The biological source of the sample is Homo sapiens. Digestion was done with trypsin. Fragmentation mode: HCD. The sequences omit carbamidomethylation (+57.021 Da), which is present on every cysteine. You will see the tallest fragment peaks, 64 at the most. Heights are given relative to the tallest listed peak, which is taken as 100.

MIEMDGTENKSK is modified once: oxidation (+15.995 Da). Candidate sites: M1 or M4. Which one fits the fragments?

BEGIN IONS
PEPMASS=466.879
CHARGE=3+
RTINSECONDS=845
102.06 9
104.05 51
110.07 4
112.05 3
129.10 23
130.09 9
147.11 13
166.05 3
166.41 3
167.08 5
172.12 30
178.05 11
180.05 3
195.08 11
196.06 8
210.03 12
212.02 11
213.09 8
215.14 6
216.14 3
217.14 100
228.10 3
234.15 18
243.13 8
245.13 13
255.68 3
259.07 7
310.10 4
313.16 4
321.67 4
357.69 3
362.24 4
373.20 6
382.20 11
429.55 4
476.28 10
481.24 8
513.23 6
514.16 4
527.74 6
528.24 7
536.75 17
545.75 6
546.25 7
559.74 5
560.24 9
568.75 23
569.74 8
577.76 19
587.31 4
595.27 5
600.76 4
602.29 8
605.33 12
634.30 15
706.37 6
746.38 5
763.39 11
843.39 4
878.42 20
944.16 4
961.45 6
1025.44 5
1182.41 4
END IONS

M4 is the site: MIEM[Oxidation]DGTENKSK. For b2 at 245.13, y10++ at 577.76 and y11++ at 634.30, M4 gives a match and placement on M1 gives none.

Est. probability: 99%
Ion assignments:
217.14  a2
104.05  immonium M
568.75  y10-H2O++
129.10  y1-H2O
878.42  y8
577.76  y10++
234.15  y2
634.30  y11++
147.11  y1
245.13  b2
605.33  y5
763.39  y7
382.20  y7++
476.28  y4
130.09  y1-NH3
102.06  immonium E
481.24  y9-CH4SO++
243.13  int IE
546.25  y10-CH4SO++ isotope
513.23  y9++
961.45  y9-CH4SO
706.37  y6
373.20  y7-H2O++
545.75  y10-CH4SO++
215.14  int IE-CO
362.24  y3
587.31  y5-H2O
216.14  y2-H2O